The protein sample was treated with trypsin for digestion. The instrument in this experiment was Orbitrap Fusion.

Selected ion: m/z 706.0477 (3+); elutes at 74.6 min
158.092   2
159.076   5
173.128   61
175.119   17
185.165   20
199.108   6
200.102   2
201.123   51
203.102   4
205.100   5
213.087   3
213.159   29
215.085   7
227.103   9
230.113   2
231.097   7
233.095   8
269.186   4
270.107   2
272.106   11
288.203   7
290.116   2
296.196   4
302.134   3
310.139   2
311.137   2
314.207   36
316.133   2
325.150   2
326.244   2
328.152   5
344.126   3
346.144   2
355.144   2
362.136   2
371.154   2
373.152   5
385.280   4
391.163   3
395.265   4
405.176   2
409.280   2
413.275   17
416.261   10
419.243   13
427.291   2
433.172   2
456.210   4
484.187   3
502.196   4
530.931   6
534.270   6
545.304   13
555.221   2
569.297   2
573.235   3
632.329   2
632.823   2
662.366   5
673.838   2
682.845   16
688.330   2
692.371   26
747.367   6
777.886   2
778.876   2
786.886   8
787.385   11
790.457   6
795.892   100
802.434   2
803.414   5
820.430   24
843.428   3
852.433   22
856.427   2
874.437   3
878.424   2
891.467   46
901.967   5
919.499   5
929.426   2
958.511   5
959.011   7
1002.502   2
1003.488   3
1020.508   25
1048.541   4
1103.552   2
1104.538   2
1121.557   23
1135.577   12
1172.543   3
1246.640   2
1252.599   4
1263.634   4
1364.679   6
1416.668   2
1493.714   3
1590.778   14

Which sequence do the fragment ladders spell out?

The precursor ion (m/z 706.0477, charge 3+) has a neutral mass of 2115.121 Da.

y series (read from the C-terminus; start 19.018, water plus a proton):
y1 175.119: +156.101 = R
y2 288.203: +113.084 = L/I
y3 419.243: +131.040 = M
y4 534.270: +115.027 = D
y5 662.366: +128.096 = K
y6 790.457: +128.091 = K
y7 919.499: +129.042 = E
y8 1048.541: +129.042 = E
y9 1135.577: +87.036 = S
y10 1263.634: +128.057 = Q
y11 1364.679: +101.045 = T
y12 1493.714: +129.035 = E
y13 1590.778: +97.064 = P
Gap from the last y ion to MH+: 525.35 = a stretch of undetermined residues

b ladder, starting at 1.007 for a proton, read from the N-terminus:
b2 201.123: +200.116 = a gap that could be L/I + S, or T + V
b3 314.207: +113.084 = L/I
b4 413.275: +99.068 = V

Joining the ladders at b 413.275 and y 1590.778: 113.08 = L/I

Sequence with mass gaps: <200.116>LVLPETQSEEKKDMLR. L stands for leucine or isoleucine, which have the same mass.

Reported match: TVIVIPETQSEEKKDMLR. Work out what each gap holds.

200.116 Da is TV, whose residues add up to 200.116.
Peptide mass: 2115.125 Da (calculated).

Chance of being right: 0.99
Labelled peaks: 795.892 y13++; 173.128 a2+; 201.123 b2+; 314.207 b3+; 213.159 internal-VI; 852.433 y14++; 185.165 internal-VI-CO; 413.275 b4+; 175.119 y1+; 682.845 y11++; 1590.778 y13+; 419.243 y3+; 1135.577 y9+; 787.385 y13-NH3++; 227.103 internal-PE; 786.886 y13-H2O++; 231.097 internal-ET; 959.011 y16++ M+1; 288.203 y2+; 747.367 y12++; 790.457 y6+; 1364.679 y11+; 534.270 y4+; 199.108 internal-PE-CO; 901.967 y15++; 919.499 y7+; 958.511 y16++; 328.152 internal-PET; 662.366 y5+; 296.196 b3-H2O+; 385.280 a4+; 1048.541 y8+; 456.210 internal-PETQ; 395.265 b4-H2O+; 203.102 internal-ET-CO; 1263.634 y10+; 213.087 internal-ET-H2O; 1493.714 y12+; 843.428 y14-H2O++; 230.113 internal-TQ; 326.244 internal-IVI; 158.092 y1-NH3+; 673.838 y11-H2O++; 310.139 internal-PET-H2O